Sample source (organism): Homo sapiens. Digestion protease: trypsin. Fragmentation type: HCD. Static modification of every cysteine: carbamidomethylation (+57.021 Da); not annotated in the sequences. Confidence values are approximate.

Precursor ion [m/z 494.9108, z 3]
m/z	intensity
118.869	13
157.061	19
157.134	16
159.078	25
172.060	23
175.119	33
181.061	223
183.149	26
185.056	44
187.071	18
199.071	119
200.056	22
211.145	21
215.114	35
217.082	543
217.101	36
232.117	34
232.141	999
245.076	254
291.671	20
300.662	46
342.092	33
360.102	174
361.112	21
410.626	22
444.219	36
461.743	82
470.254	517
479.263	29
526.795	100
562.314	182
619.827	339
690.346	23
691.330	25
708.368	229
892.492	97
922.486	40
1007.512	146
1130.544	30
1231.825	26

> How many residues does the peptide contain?
13 residues.

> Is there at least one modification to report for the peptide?
Yes, this peptide carries deamidation on Q8.

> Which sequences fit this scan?
DEDALPLQ(+0.98)RPDGR [99%]

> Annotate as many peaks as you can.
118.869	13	none
157.061	19	none
157.134	16	none
159.078	25	int. DA-CO
172.060	23	none
175.119	33	y1
181.061	223	none
183.149	26	int. LP-CO
185.056	44	none
187.071	18	int. DA
199.071	119	none
200.056	22	none
211.145	21	int. LP
215.114	35	y2-NH3
217.082	543	a2
217.101	36	none
232.117	34	none
232.141	999	y2
245.076	254	b2
291.671	20	none
300.662	46	y5^2
342.092	33	b3-H2O
360.102	174	b3
361.112	21	none
410.626	22	none
444.219	36	y4
461.743	82	y8-NH3^2
470.254	517	y8^2
479.263	29	none
526.795	100	y9^2
562.314	182	y10^2
619.827	339	y11^2
690.346	23	none
691.330	25	none
708.368	229	int. PLQ(+0.98)RPD
892.492	97	none
922.486	40	none
1007.512	146	none
1130.544	30	none
1231.825	26	none